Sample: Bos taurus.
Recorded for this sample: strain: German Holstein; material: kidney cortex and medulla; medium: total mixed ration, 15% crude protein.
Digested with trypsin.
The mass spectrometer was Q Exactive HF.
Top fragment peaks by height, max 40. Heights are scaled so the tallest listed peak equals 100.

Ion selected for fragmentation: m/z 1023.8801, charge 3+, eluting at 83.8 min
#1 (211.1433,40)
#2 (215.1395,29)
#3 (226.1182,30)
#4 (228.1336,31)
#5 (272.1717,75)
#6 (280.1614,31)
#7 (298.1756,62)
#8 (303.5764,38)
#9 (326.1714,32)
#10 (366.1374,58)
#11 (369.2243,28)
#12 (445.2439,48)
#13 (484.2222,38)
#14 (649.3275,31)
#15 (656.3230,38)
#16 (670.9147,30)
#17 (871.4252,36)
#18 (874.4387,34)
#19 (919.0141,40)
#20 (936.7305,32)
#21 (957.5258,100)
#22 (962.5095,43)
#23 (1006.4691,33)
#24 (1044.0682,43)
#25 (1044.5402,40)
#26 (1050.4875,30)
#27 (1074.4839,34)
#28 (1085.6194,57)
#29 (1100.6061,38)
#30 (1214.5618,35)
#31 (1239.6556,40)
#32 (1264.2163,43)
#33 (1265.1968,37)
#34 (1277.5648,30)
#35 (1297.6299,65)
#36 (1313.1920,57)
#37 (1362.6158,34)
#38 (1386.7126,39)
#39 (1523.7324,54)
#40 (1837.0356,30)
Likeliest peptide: SPIFFN(deam)YLYSPVEIEALKPNVNVSSLK 85%
Modifications: deamidation on N6; Formula: C145H221N31O42; Precursor error: +2.4 ppm; Intensity explained: 40%; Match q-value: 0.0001; Order not fixed by the main ion series: S1-P2, N6-Y7, Y9-S10, P11-L17, P19-K27
Peaks accounted for:
ion	m/z
y9	957.5258
b3	298.1756
y10	1085.6194
y23++	1313.1920
b4	445.2439
y19++	1044.0682
y25+++	962.5095
y17++	919.0141
y22++	1239.6556
y24++	1386.7126
y20++	1100.6061
internal PVE	326.1714
b3-H2O	280.1614
y17	1837.0356